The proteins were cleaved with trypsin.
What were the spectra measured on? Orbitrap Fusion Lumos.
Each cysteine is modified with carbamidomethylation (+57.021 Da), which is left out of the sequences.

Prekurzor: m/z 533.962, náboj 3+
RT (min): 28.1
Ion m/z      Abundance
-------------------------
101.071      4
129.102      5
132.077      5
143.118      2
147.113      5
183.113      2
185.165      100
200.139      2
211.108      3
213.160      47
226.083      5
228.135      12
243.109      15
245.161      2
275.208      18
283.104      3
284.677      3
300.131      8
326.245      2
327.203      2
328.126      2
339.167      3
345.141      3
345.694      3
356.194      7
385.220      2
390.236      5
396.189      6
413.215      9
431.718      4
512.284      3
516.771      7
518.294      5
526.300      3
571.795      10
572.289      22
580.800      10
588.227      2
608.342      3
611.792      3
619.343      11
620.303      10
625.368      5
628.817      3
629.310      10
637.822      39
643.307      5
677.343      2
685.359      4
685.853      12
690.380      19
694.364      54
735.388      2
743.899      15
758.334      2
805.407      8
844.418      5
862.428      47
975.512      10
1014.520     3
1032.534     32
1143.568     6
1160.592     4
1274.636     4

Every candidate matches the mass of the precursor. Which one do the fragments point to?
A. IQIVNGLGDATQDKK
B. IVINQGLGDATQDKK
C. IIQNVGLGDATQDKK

Option B, IVINQGLGDATQDKK.

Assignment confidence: 99%
Assigned peaks:
185.165  a2
694.364  y13^2
213.160  b2
862.428  y8
637.822  y12^2
1032.534  y10
572.289  y11-NH3^2
690.380  y6
275.208  y2
743.899  y14^2
243.109  int. NQ
685.853  y13-NH3^2
228.135  int. IN
619.343  y5
580.800  y11^2
571.795  y11-H2O^2
975.512  y9
629.310  y12-NH3^2
413.215  int. INQG
300.131  int. NQG
805.407  y7
516.771  y10^2
356.194  int. INQ
1143.568  y11-NH3
147.113  y1
390.236  y3
129.102  y1-H2O
518.294  y4
625.368  b6
844.418  y8-H2O
1160.592  y11
431.718  y8^2
685.359  y13-H2O^2
101.071  imm(Q)
1274.636  y12
608.342  b6-NH3
628.817  y12-H2O^2
345.694  y6^2
345.141  int. TQD
1014.520  y10-H2O
200.139  int. IN-CO
327.203  int. VIN
735.388  y14-NH3^2
326.245  b3